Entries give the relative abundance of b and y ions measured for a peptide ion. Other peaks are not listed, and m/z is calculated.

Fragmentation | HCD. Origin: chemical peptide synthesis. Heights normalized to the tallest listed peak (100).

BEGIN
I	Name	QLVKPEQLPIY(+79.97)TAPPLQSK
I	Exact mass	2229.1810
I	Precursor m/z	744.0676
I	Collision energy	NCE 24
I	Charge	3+
MZ	Relative intensity	label
647.826	100	y11 2+
669.393	56	y6
936.551	25	b8
995.026	9	y17 2+
335.200	8	y6 2+
841.478	8	y8
1084.507	8	y9
740.430	7	y7
695.363	5	b11 2+
704.368	5	y12 2+
945.492	5	y16 2+
1294.644	5	y11
517.306	4	b9 2+
745.886	4	b12 2+
881.445	4	y15 2+
242.150	3	b2
781.405	3	b13 2+
823.467	3	b7
234.145	2	y2
341.218	2	b3
468.779	2	b8 2+
572.340	2	y5
573.848	2	b10 2+
1197.592	2	y10
147.113	1	y1
END

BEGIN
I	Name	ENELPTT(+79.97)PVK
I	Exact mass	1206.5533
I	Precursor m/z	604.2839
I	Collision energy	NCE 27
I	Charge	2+
MZ	Relative intensity	label
722.348	100	y6
373.135	68	b3
244.093	30	b2
835.432	28	y7
343.234	22	y3
361.678	16	y6 2+
486.219	13	b4
964.475	11	y8
147.113	10	y1
418.220	6	y7 2+
539.763	2	y9 2+
END

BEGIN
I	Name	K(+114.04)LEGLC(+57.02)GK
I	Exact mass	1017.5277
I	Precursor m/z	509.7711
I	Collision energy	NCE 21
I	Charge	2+
MZ	Relative intensity	label
663.313	100	y6
356.229	43	b2
534.270	38	y5
485.272	28	b3
364.165	20	y3
655.377	18	b5
204.134	16	y2
776.397	16	y7
815.408	15	b6
147.113	5	y1
477.249	5	y4
872.429	5	b7
END

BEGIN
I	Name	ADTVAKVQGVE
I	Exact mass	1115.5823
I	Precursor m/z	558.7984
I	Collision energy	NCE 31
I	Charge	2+
MZ	Relative intensity	label
148.060	100	y1
730.409	77	y7
288.119	32	b3
870.468	28	b9
187.071	22	b2
247.129	22	y2
829.478	21	y8
659.372	18	y6
685.388	15	b7
930.525	10	y9
387.187	9	b4
432.209	9	y4
813.446	9	b8
531.277	8	y5
458.225	6	b5
969.536	6	b10
304.150	5	y3
523.280	5	y10 2+
1045.552	4	y10
435.738	3	b9 2+
586.320	3	b6
465.766	2	y9 2+
485.272	2	b10 2+
407.227	1	b8 2+
END

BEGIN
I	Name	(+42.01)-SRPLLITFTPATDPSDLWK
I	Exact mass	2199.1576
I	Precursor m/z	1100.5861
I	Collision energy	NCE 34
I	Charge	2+
MZ	Relative intensity	label
745.388	100	y6
1455.784	97	b13
333.192	65	y2
1071.620	45	b9
286.151	23	b2
446.276	22	y3
722.456	18	b6
147.113	16	y1
1754.896	15	b16
970.572	13	b8
1129.552	12	y10
561.303	11	y4
1340.757	10	b12
609.372	9	b5
1239.710	9	b11
823.504	8	b7
860.415	5	y7
536.313	4	b9 2+
648.335	4	y5
496.288	3	b4
961.463	3	y8
1230.600	3	y11
1867.980	3	b17
1032.500	2	y9
END

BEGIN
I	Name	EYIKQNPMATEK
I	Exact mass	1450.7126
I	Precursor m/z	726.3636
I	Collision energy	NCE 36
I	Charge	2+
MZ	Relative intensity	label
676.333	100	y6
293.113	86	b2
790.376	47	y7
1046.530	47	y9
377.203	40	y3
147.113	39	y1
448.240	37	y4
918.435	37	y8
776.394	26	b6
523.769	20	y9 2+
276.155	17	y2
1159.614	16	y10
579.281	11	y5
662.351	11	b5
580.311	9	y10 2+
406.197	6	b3
437.227	1	b7 2+
END

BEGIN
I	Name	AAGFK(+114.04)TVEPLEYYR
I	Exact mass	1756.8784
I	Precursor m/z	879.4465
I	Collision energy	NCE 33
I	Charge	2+
MZ	Relative intensity	label
1169.584	100	y9
840.425	98	y6
1068.536	60	y8
969.468	53	y7
1411.722	21	y10
501.246	17	y3
200.103	14	b3
175.119	10	y1
589.309	10	b5
347.171	8	b4
338.182	6	y2
630.288	6	y4
706.364	5	y10 2+
143.081	4	b2
690.357	4	b6
629.327	3	b11 2+
743.372	3	y5
789.425	3	b7
918.468	3	b8
779.899	1	y11 2+
END

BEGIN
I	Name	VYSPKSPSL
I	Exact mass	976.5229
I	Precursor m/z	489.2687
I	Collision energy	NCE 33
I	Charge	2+
MZ	Relative intensity	label
715.398	100	y7
628.366	79	y6
263.139	62	b2
316.187	40	y3
403.219	37	y4
531.314	25	y5
132.102	20	y1
314.687	19	y6 2+
878.462	14	y8
219.134	11	y2
350.171	11	b3
846.436	6	b8
662.351	5	b6
358.203	1	y7 2+
END

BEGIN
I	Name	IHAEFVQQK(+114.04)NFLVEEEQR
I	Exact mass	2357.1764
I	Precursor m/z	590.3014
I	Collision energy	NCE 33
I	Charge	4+
MZ	Relative intensity	label
690.305	100	y5
789.374	80	y6
561.263	47	y4
598.298	46	b5
697.367	41	b6
251.150	28	b2
303.178	22	y2
432.220	20	y3
728.870	16	b11 2+
825.425	16	b7
953.484	16	b8
175.119	13	y1
451.230	13	b4
322.187	12	b3
655.336	10	b10 2+
902.458	9	y7
954.484	7	y14 2+
1163.569	6	y9
703.357	4	y10 2+
785.412	4	b12 2+
1049.526	4	y8
413.216	3	b7 2+
349.187	2	b6 2+
477.246	2	b8 2+
486.249	2	b11 3+
1195.622	2	b9
345.656	1	y5 2+
395.190	1	y6 2+
END

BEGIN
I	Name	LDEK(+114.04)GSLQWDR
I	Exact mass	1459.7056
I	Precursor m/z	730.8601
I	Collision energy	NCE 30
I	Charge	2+
MZ	Relative intensity	label
861.421	100	y7
476.225	26	y3
604.284	22	y4
804.400	19	y6
175.119	15	y1
717.368	14	y5
229.118	13	b2
552.283	13	y8 2+
1103.559	13	y8
290.146	12	y2
600.299	11	b4
616.805	9	y9 2+
358.161	5	b3
1232.602	5	y9
657.320	4	b5
744.352	3	b6
1347.629	3	y10
857.436	2	b7
985.495	2	b8
END

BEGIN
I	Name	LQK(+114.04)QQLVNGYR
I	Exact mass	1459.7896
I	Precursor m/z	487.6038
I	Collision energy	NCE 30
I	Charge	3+
MZ	Relative intensity	label
509.247	100	y4
608.315	81	y5
721.399	21	y6
395.204	18	y3
242.150	15	b2
612.346	12	b4
740.405	12	b5
610.331	11	y9 2+
175.119	9	y1
849.458	9	y7
306.677	8	b4 2+
370.706	6	b5 2+
427.248	6	b6 2+
484.288	6	b3
853.489	6	b6
674.360	3	y10 2+
304.661	2	y5 2+
338.182	2	y2
977.516	2	y8
END

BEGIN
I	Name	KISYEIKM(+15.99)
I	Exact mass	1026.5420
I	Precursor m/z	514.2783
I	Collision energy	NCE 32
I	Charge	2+
MZ	Relative intensity	label
786.370	100	y6
294.148	94	y2
166.053	82	y1
242.186	50	b2
407.232	41	y3
899.454	38	y7
734.408	29	b6
621.324	24	b5
862.503	18	b7
536.275	15	y4
699.338	15	y5
329.218	9	b3
END

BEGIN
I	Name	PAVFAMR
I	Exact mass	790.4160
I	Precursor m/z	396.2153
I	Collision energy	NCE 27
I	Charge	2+
MZ	Relative intensity	label
623.333	100	y5
694.370	95	y6
169.097	67	b2
524.265	66	y4
268.166	14	b3
377.197	14	y3
175.119	10	y1
306.159	3	y2
486.271	1	b5
END